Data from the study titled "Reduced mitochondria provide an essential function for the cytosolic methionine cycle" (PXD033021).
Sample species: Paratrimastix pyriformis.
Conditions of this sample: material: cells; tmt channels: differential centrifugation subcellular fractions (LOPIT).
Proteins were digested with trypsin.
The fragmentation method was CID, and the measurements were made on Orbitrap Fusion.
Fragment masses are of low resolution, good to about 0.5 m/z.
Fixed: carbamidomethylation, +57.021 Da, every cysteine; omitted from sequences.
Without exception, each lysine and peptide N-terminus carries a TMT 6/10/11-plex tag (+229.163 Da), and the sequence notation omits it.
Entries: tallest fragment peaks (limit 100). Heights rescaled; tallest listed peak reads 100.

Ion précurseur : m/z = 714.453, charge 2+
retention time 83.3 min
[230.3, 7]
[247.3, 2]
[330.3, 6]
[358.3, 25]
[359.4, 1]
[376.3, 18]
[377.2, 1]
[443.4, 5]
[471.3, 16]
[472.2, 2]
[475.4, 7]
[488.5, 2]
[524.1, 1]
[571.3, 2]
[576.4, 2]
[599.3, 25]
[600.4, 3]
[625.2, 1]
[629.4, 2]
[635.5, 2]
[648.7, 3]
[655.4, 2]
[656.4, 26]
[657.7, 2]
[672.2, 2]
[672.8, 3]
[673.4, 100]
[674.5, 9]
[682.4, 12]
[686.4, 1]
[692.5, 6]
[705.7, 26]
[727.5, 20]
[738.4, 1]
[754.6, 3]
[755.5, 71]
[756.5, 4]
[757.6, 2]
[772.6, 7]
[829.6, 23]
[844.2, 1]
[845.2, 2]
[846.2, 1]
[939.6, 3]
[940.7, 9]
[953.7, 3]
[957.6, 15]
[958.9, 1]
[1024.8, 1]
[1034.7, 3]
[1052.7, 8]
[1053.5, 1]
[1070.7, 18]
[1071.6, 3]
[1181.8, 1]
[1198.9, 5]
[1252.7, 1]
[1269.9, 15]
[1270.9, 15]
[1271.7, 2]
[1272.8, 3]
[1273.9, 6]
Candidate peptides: {"QIQGVPTVK": "99%"}
Modifications: only the fixed ones | Molecular formula: C59[13C]8H116N14[15N]2O17 | Cleavages seen: 7 of 8 | Protein match: PDI protein A prpA (PAPYR_5356, A0ABQ8UHW5) | Position in protein: 119-127 | Organism: Paratrimastix pyriformis | Neutral mass: 1426.891 Da | Order not shown by the fragments: P6-T7
What each peak is:
y4+	673.4
b5+	755.5
b4+	656.4
precursor-H2O++	705.7
b1+	358.3
b3+	599.3
y6+	829.6
a5+	727.5
y1+	376.3
y8+	1070.7
b2+	471.3
y7+	957.6
y7-NH3+	940.7
y4+ isotope	674.5
b8+	1052.7
y5+	772.6
y2+	475.4
a1+	330.3
a2+	443.4
b5+ isotope	756.5
b7+	953.7
y5-H2O+	754.6
y8+ isotope	1071.6
y7-H2O+	939.6
b8-H2O+	1034.7
b3+ isotope	600.4
y4-H2O+	655.4
b2+ isotope	472.2
y1+ isotope	377.2